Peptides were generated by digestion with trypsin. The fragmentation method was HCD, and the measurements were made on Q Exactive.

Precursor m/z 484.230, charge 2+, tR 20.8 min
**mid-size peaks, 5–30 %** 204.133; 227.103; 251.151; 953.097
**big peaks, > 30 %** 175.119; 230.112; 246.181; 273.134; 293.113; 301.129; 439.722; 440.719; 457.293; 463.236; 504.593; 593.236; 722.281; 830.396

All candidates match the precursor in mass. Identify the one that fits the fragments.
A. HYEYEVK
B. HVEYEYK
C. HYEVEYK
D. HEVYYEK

A: HYEYEVK.

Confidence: 95%
Marked peaks: 246.181: y2+; 273.134: a2+; 293.113: int. YE; 301.129: b2+; 593.236: b4+; 722.281: b5+; 830.396: y6+